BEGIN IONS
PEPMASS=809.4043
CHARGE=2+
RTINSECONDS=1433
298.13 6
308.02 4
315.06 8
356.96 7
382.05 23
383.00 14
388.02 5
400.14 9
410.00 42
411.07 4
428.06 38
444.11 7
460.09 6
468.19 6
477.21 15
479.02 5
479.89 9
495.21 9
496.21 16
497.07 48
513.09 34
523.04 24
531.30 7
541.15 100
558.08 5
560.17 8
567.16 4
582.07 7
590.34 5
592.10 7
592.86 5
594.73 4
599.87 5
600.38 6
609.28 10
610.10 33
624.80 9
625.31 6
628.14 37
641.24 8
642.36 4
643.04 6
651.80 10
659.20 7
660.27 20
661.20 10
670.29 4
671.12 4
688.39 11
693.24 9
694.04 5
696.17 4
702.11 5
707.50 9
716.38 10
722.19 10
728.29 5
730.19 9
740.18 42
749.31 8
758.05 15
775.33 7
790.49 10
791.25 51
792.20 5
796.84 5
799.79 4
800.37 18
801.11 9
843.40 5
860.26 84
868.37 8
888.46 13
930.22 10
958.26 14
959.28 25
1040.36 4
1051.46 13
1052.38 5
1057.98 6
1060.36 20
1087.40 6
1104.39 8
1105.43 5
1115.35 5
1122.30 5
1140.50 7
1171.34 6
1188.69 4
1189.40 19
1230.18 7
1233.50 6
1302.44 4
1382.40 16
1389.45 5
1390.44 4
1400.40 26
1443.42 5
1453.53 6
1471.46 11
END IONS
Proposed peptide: DVTIETVGDQGDGIAK [confident]
PTMs: none | Molecular formula: C67H112N18O28 | Precursor mass error: +2.9 ppm | Matched intensity: 30% | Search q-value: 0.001 | Neutral mass: 1616.794 Da | Stretches of unproven order: D1-T3, G8-D9, G13-I14
Labelled peaks: 298.13 = b3-H2O; 388.02 = y4; 558.08 = b5; 560.17 = y6; 641.24 = b6-H2O; 642.36 = b6-H2O M+1; 651.80 = y13^2; 659.20 = b6; 670.29 = y7-H2O; 688.39 = y7; 693.24 = y14-H2O^2; 730.19 = a7; 740.18 = b7-H2O; 800.37 = parent-H2O^2; 860.26 = y9; 930.22 = b9; 959.28 = y10; 1040.36 = b10-H2O; 1060.36 = y11; 1087.40 = a11; 1115.35 = b11; 1171.34 = y12-H2O; 1189.40 = y12; 1302.44 = y13; 1382.40 = b14-H2O; 1400.40 = b14; 1453.53 = b15-H2O; 1471.46 = b15

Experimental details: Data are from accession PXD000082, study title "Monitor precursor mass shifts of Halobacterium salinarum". The study covers Halobacterium salinarum and Homo sapiens. enzyme=trypsin. The measurements used LTQ Orbitrap as the mass spectrometer and CID for fragmentation. MS2 resolution: low (0.5 m/z tolerance).